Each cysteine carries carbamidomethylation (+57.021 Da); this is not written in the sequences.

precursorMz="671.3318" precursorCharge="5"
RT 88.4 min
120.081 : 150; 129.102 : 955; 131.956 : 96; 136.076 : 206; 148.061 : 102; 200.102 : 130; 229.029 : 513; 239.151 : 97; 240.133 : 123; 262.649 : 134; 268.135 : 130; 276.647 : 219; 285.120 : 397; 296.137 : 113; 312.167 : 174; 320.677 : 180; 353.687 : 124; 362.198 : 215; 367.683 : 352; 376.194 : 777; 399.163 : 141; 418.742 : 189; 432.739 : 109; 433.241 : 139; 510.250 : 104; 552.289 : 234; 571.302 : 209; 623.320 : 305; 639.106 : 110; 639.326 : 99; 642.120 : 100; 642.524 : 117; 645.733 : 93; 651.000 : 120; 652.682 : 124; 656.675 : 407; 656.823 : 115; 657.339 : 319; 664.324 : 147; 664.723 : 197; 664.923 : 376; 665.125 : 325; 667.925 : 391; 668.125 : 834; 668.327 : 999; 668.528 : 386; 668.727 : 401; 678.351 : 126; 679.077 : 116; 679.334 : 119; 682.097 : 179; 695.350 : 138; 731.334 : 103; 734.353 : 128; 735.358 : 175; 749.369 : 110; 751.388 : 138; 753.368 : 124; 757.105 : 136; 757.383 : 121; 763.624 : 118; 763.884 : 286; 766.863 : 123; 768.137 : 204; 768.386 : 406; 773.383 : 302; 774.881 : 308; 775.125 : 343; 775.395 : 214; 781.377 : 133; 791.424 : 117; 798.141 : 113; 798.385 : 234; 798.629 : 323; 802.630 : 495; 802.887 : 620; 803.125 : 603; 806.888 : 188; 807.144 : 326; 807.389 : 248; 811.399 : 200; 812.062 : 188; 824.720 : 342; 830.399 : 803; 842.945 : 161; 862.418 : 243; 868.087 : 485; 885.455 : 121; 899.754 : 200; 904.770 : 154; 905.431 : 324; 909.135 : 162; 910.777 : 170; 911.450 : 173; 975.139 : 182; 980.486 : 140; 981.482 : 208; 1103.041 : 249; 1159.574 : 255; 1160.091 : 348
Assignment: KQASHAQLGDAYDQEIRELRATLEMVNHE 90%
Mods: none
Monoisotopic mass: 3351.6266 Da
Share of listed intensity explained: 35%
Observed mass: 3351.623 Da
Residues whose order the peaks leave open: K1-H5, D10-A11, Y12-D13, Q14-V26
Ions assigned: {"y1+ +E": 148.061, "y2+ +H": 285.120, "y3+ +N": 399.163, "y16+++": 656.675, "y18+++ +YD": 749.369, "y20+++ +DA": 811.399, "y21+++ +G": 830.399, "y22+++ +L": 868.087, "y23+++ +Q": 910.777, "b5+": 552.289, "b5++": 276.647, "b6+ +A": 623.320, "b6++": 312.167, "b7+ +Q": 751.388, "b7++": 376.194, "b8++ +L": 432.739, "b2-H2O+": 239.151, "b2-NH3+": 240.133, "b2-H2O++": 120.081, "b5-NH3++": 268.135, "b7-NH3+": 734.353, "b7-NH3++": 367.683, "b10-NH3++": 510.250, "prec-NH3^5": 667.925, "internal ASH": 296.137, "Imm-Y": 136.076, "prec-NH3^5 isotope": 668.125, "prec-NH3^5 2nd isotope": 668.327, "prec-NH3^5 3rd isotope": 668.528}

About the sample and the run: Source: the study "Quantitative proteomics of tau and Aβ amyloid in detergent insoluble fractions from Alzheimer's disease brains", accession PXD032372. The sample was obtained from Homo sapiens. Conditions of this sample: material: frontal cortex; clinical group: Alzheimer's disease. The digest was prepared with Lys-N. Note that the data were acquired on Orbitrap Eclipse with HCD fragmentation.